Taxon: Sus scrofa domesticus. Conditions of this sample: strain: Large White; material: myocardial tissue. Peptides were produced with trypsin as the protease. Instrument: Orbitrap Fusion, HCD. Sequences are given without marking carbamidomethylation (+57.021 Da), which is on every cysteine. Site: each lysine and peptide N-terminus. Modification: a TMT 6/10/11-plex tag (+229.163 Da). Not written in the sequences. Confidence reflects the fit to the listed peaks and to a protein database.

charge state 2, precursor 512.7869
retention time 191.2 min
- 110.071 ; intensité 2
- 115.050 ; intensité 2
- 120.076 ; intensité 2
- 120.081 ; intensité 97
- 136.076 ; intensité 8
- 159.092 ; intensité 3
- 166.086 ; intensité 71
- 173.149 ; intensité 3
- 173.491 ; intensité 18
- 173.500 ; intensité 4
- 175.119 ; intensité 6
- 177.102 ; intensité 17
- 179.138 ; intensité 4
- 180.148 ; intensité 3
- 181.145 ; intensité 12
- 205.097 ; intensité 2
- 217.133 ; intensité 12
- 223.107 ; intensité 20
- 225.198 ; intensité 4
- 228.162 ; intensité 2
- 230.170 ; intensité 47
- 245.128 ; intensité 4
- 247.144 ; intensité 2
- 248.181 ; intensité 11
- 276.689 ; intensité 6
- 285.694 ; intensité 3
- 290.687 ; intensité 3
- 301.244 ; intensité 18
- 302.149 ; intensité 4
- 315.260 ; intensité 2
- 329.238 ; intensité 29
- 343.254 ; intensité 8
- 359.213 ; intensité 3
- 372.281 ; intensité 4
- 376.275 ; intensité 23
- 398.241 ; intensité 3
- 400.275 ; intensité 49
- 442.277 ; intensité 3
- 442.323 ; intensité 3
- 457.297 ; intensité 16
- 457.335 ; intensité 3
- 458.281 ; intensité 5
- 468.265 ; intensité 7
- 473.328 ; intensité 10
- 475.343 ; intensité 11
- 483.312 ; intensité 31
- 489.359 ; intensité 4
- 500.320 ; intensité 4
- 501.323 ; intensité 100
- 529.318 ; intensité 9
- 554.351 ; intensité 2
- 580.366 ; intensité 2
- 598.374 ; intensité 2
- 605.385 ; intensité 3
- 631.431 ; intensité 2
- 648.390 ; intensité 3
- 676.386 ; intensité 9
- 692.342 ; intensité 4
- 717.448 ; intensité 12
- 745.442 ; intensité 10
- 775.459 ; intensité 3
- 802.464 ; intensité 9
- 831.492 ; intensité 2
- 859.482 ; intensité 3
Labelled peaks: 501.323 -> b3; 120.081 -> imm(F); 166.086 -> y1; 400.275 -> b2; 230.170 -> intact tag; 483.312 -> b3-H2O; 329.238 -> b1; 223.107 -> y2; 301.244 -> a1; 717.448 -> a5; 217.133 -> int(PF-CO); 473.328 -> a3; 745.442 -> b5; 802.464 -> b6; 372.281 -> a2; 245.128 -> int(PF); 302.149 -> int(PFG); 859.482 -> b7; 205.097 -> y2-H2O; 831.492 -> a7; 580.366 -> b4-H2O; 115.050 -> int(GG); 598.374 -> b4
Suggested sequence: VATPFGGF
How sure: very high
Modified residues: only the fixed ones; Elemental formula: C47[13C]4H74N9[15N]O12; Calculated mass: 1023.5592 Da; Intensity explained: 69%; Bonds covered: 7 of 7; Neutral mass: 1023.559 Da; Cleavage: one end was not made by the enzyme